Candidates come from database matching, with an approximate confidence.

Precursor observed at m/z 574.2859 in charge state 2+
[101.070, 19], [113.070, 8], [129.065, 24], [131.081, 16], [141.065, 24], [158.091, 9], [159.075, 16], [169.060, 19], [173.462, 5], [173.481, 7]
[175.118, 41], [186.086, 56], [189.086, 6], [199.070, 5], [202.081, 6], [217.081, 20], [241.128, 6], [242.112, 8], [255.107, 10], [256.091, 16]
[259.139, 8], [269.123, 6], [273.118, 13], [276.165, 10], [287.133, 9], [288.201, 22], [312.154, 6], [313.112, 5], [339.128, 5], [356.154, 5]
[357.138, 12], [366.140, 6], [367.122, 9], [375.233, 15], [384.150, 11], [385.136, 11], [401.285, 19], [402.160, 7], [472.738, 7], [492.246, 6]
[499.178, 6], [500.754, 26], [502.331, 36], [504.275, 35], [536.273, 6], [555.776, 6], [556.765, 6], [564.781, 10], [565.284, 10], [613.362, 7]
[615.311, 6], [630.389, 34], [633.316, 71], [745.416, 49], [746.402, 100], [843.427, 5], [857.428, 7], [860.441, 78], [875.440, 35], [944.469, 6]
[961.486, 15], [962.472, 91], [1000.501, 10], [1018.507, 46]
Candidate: ANSELEEVTR - near certain
Elemental formula: C46H78N14O20; Intensity explained: 51%; Residues the ladder does not order: A1-N2
Ion assignments:
a2 158.091
b2-NH3 169.060
y1 175.118
b2 186.086
internal SE-CO 189.086
internal SE-H2O 199.070
internal NS 202.081
internal SE 217.081
b3-H2O 255.107
b3-NH3 256.091
y2-NH3 259.139
b3 273.118
y2 276.165
y3 375.233
b4-H2O 384.150
b4-NH3 385.136
b4 402.160
y8-H2O++ 472.738
y4 504.275
y5-H2O 615.311
y5 633.316
y6 746.402
y7-H2O 857.428
y7 875.440
y8-H2O 944.469
y8 962.472

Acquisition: Sampled organism(s): Labeo rohita. The sample: material: intestine tissue; treatment: vehicle (PBS injection); time: 48 hours post infection. Proteins were cut into peptides with trypsin. Run on Orbitrap Fusion, fragmented with HCD.